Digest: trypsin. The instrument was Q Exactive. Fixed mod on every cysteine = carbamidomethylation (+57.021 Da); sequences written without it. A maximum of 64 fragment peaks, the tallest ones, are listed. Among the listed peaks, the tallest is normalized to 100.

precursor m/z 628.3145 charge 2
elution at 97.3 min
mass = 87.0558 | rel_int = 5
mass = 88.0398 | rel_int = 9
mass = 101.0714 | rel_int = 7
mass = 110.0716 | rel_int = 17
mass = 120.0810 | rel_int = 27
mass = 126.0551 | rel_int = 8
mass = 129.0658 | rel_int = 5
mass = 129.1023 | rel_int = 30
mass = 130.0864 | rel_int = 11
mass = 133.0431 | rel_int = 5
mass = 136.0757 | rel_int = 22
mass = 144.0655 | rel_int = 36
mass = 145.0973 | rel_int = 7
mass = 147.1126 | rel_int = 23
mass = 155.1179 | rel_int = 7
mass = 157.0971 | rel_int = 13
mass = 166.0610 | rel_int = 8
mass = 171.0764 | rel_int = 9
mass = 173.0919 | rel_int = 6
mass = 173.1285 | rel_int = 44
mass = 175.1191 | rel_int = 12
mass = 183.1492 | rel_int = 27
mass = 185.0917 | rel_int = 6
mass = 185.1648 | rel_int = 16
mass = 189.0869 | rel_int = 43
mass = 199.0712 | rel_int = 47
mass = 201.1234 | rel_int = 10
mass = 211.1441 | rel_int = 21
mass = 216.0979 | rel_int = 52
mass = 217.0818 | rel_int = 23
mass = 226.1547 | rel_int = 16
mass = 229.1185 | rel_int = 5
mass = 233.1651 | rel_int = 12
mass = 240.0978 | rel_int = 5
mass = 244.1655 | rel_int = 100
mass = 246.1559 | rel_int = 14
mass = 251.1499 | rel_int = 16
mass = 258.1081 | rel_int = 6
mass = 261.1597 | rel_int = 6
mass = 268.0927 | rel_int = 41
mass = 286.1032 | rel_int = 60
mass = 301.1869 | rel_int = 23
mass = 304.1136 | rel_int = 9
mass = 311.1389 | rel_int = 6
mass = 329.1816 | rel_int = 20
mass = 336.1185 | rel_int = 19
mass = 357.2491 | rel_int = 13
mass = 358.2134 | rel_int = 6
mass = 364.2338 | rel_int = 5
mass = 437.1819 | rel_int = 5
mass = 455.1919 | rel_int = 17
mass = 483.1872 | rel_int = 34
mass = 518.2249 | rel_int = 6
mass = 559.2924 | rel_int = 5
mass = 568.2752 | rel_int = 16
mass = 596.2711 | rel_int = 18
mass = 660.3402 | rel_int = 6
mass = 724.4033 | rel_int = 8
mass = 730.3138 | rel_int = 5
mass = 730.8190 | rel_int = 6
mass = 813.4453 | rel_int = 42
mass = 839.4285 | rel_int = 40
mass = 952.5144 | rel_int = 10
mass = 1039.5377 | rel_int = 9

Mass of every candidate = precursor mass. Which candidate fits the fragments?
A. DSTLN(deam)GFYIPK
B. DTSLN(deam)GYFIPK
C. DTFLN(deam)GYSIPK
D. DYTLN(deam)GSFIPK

B
Looking at matched b and y ions, we get 7 for A, 9 for B, 5 for C and 3 for D.

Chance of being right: 99%
Fragment annotation:
88.0398,a1
120.0810,Imm-F
129.1023,y1-H2O
130.0864,y1-NH3
136.0757,Imm-Y
147.1126,y1
189.0869,a2
199.0712,b2-H2O
217.0818,b2
226.1547,y2-H2O
244.1655,y2
286.1032,b3-H2O
304.1136,b3
336.1185,N(deam)GY internal
357.2491,y3
358.2134,FIP internal
483.1872,N(deam)GYF internal
724.4033,y6
839.4285,y7
952.5144,y8
1039.5377,y9